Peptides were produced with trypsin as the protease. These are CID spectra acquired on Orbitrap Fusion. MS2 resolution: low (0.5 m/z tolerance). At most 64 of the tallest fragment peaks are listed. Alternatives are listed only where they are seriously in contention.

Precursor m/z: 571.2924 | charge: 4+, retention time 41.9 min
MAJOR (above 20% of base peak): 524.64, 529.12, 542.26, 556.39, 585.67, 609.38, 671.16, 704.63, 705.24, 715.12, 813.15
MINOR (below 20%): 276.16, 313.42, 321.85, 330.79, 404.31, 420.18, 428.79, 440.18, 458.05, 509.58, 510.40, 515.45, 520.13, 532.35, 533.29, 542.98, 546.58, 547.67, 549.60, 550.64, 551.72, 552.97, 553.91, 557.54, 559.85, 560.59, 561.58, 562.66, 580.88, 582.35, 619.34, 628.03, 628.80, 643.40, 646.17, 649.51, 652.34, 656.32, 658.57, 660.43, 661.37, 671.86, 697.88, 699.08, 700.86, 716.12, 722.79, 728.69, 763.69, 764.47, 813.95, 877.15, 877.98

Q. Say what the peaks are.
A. 520.13 y4; 619.34 y5; 649.51 y11++; 585.67 y16+++; 652.34 y18+++; 671.16 y19+++; 728.69 y21+++; 529.12 b6; 643.40 b8; 440.18 b5-H2O; 609.38 y17+++ or b13-H2O++; 704.63 y20+++ or y12-H2O++

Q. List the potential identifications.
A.
- VATGEAGGITQHIGAYHVETDR | 99%

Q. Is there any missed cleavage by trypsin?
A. None were missed.

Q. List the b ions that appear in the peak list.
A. b6 and b8.

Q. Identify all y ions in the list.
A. y4, y5, y11, y16, y18, y19 and y21.